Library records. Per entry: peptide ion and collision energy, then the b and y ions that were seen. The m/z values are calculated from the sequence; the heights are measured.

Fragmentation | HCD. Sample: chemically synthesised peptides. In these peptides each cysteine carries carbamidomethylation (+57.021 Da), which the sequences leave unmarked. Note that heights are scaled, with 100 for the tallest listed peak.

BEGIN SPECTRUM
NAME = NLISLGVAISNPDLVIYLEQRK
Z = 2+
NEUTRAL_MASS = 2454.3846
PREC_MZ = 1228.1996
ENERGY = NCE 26
<p m="228.134" h="26.0"/> = b2
<p m="341.218" h="29.3"/> = b3
<p m="428.250" h="22.9"/> = b4
<p m="431.272" h="16.3"/> = y3
<p m="560.315" h="11.6"/> = y4
<p m="697.424" h="21.4"/> = b7
<p m="768.461" h="44.0"/> = b8
<p m="836.462" h="35.2"/> = y6
<p m="881.545" h="21.4"/> = b9
<p m="929.525" h="22.9"/> = y16^2
<p m="949.547" h="23.2"/> = y7
<p m="958.036" h="14.7"/> = y17^2
<p m="1058.094" h="37.5"/> = y19^2
<p m="1114.636" h="19.0"/> = y20^2
<p m="1161.699" h="33.8"/> = y9
<p m="1373.779" h="59.7"/> = y11
<p m="1487.822" h="37.2"/> = y12
<p m="1574.854" h="100.0"/> = y13
<p m="1687.938" h="32.9"/> = y14
<p m="1758.975" h="49.6"/> = y15
<p m="1915.065" h="32.1"/> = y17
END SPECTRUM

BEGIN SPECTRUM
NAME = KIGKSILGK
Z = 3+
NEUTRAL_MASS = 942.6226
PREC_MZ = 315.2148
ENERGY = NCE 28
<p m="147.113" h="57.7"/> = y1
<p m="204.134" h="100.0"/> = y2
<p m="242.186" h="5.4"/> = b2
<p m="299.208" h="17.4"/> = b3
<p m="314.213" h="5.7"/> = b6^2
<p m="317.218" h="91.6"/> = y3
<p m="323.218" h="7.2"/> = y6^2
<p m="351.729" h="27.7"/> = y7^2
<p m="399.266" h="4.9"/> = b8^2
<p m="408.271" h="26.3"/> = y8^2
<p m="427.303" h="6.8"/> = b4
<p m="430.302" h="16.4"/> = y4
<p m="517.334" h="64.5"/> = y5
<p m="645.429" h="10.4"/> = y6
<p m="702.451" h="39.3"/> = y7
END SPECTRUM

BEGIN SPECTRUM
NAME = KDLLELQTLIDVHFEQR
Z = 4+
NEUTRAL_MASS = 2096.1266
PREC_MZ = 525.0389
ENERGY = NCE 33
<p m="175.119" h="12.3"/> = y1
<p m="235.652" h="0.5"/> = b4^2
<p m="244.129" h="17.7"/> = b2
<p m="290.148" h="1.3"/> = y4^2
<p m="300.174" h="4.1"/> = b5^2
<p m="303.178" h="34.2"/> = y2
<p m="348.514" h="1.6"/> = y8^3
<p m="356.716" h="4.5"/> = b6^2
<p m="357.213" h="27.1"/> = b3
<p m="358.677" h="51.6"/> = y5^2
<p m="386.208" h="3.2"/> = y9^3
<p m="408.212" h="67.4"/> = y6^2
<p m="419.891" h="0.7"/> = y10^3
<p m="420.745" h="2.1"/> = b7^2
<p m="432.220" h="17.2"/> = y3
<p m="465.725" h="51.7"/> = y7^2
<p m="470.297" h="32.0"/> = b4
<p m="500.272" h="0.7"/> = y12^3
<p m="522.267" h="100.0"/> = y8^2
<p m="578.809" h="43.9"/> = y9^2
<p m="579.289" h="67.6"/> = y4
<p m="599.340" h="92.6"/> = b5
<p m="629.333" h="65.5"/> = y10^2
<p m="693.362" h="6.1"/> = y11^2
<p m="712.424" h="31.5"/> = b6
<p m="716.347" h="40.0"/> = y5
<p m="749.904" h="1.2"/> = y12^2
<p m="815.416" h="14.0"/> = y6
<p m="840.483" h="6.6"/> = b7
<p m="930.443" h="26.7"/> = y7
<p m="941.530" h="3.3"/> = b8
<p m="1043.527" h="11.5"/> = y8
<p m="1156.611" h="1.7"/> = y9
END SPECTRUM

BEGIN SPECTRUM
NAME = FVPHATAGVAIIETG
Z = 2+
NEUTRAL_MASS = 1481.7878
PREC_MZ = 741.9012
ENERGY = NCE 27
<p m="177.087" h="29.3"/> = y2
<p m="247.144" h="8.2"/> = b2
<p m="306.130" h="13.2"/> = y3
<p m="419.214" h="10.6"/> = y4
<p m="440.737" h="10.2"/> = b9^2
<p m="476.256" h="52.5"/> = b10^2
<p m="532.798" h="53.4"/> = b11^2
<p m="589.340" h="20.4"/> = b12^2
<p m="618.833" h="8.3"/> = y13^2
<p m="653.341" h="8.0"/> = b6
<p m="653.861" h="14.4"/> = b13^2
<p m="704.385" h="11.3"/> = b14^2
<p m="724.378" h="10.1"/> = b7
<p m="781.399" h="12.6"/> = b8
<p m="880.468" h="34.4"/> = b9
<p m="951.505" h="100.0"/> = b10
<p m="1064.589" h="89.6"/> = b11
<p m="1177.673" h="23.5"/> = b12
<p m="1306.715" h="14.4"/> = b13
END SPECTRUM

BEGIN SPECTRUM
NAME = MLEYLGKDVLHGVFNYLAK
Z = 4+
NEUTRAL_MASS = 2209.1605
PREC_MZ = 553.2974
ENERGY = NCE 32
<p m="147.113" h="56.6"/> = y1
<p m="218.150" h="48.9"/> = y2
<p m="245.132" h="22.5"/> = b2
<p m="331.234" h="17.0"/> = y3
<p m="374.174" h="10.8"/> = b3
<p m="524.782" h="36.2"/> = y9^2
<p m="558.651" h="10.2"/> = y15^3
<p m="608.340" h="16.6"/> = y5
<p m="613.005" h="40.0"/> = y16^3
<p m="630.859" h="13.9"/> = y11^2
<p m="650.342" h="78.2"/> = b11^2
<p m="656.019" h="50.6"/> = y17^3
<p m="688.372" h="33.3"/> = y12^2
<p m="693.714" h="70.8"/> = y18^3
<p m="752.420" h="10.7"/> = y13^2
<p m="755.409" h="43.0"/> = y6
<p m="780.930" h="67.9"/> = y14^2
<p m="837.472" h="50.7"/> = y15^2
<p m="854.477" h="13.7"/> = y7
<p m="858.943" h="15.0"/> = b15^2
<p m="911.499" h="100.0"/> = y8
<p m="919.004" h="33.0"/> = y16^2
<p m="983.525" h="12.2"/> = y17^2
<p m="1048.557" h="27.7"/> = y9
<p m="1161.641" h="11.6"/> = y10
END SPECTRUM

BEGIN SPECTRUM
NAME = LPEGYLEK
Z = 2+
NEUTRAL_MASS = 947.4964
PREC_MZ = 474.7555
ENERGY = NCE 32
<p m="147.113" h="9.1"/> = y1
<p m="211.144" h="3.7"/> = b2
<p m="276.155" h="5.6"/> = y2
<p m="340.187" h="1.0"/> = b3
<p m="389.239" h="5.0"/> = y3
<p m="397.208" h="0.4"/> = b4
<p m="418.213" h="100.0"/> = y7^2
<p m="552.303" h="1.8"/> = y4
<p m="560.271" h="5.4"/> = b5
<p m="609.324" h="21.8"/> = y5
<p m="673.356" h="0.5"/> = b6
<p m="738.367" h="28.2"/> = y6
<p m="802.398" h="0.3"/> = b7
<p m="835.420" h="30.3"/> = y7
END SPECTRUM

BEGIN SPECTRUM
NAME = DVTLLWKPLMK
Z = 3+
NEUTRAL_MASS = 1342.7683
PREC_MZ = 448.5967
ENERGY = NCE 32
<p m="147.113" h="29.2"/> = y1
<p m="215.103" h="14.8"/> = b2
<p m="278.153" h="22.3"/> = y2
<p m="316.150" h="6.4"/> = b3
<p m="401.736" h="15.5"/> = y6^2
<p m="458.278" h="39.5"/> = y7^2
<p m="488.290" h="100.0"/> = y4
<p m="514.820" h="19.3"/> = y8^2
<p m="565.344" h="34.8"/> = y9^2
<p m="614.878" h="10.8"/> = y10^2
<p m="616.385" h="34.8"/> = y5
<p m="802.464" h="64.8"/> = y6
<p m="915.548" h="48.2"/> = y7
END SPECTRUM